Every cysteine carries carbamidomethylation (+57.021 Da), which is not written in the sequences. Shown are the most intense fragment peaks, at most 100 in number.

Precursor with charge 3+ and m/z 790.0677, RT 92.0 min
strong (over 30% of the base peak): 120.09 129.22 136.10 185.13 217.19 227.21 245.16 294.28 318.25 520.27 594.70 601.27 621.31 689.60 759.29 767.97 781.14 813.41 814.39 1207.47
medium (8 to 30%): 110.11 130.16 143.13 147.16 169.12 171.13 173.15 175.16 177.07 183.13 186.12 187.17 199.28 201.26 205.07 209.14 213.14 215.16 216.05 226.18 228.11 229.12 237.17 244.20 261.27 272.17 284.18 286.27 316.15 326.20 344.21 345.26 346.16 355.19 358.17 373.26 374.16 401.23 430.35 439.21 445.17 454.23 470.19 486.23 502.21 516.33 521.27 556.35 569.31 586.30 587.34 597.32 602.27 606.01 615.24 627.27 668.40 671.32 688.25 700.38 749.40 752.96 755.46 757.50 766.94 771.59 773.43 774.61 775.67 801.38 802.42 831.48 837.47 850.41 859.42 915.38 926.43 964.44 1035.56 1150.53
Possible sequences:
1. GFIANTLTPFVGDANTQTPEFK [near certain, 99%]
Chemical formula: C108H162N26O34
Precursor error: +2.8 ppm
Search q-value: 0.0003
Order not shown by the fragments: G1-F2, A4-P9, F10-V11, P19-E20
Ion assignments: 520.27 is y4 | 120.09 is imm F | 318.25 is b3 | 621.31 is y5 | 294.28 is y2 | 129.22 is y1-H2O | 1207.47 is y11 | 964.44 is y8 | 801.38 is b8-NH3 or b16-H2O^2 | 850.41 is y7 | 205.07 is b2 | 700.38 is b7-NH3 | 749.40 is y6 | 915.38 is b9 | 147.16 is y1 | 1035.56 is y9 | 486.23 is b5-NH3 | 177.07 is a2 | 1150.53 is y10 | 586.30 is b6-H2O | 521.27 is y4 iso1

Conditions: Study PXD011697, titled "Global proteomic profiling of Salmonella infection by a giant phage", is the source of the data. Sample from Salmonella phage SPN3US. Recorded for this sample: material: cells; medium: M9CA medium with glucose. Protease for the digest: trypsin. Instrument | Orbitrap Fusion Lumos. Fragments were measured at unit resolution, so match them within 0.5 m/z.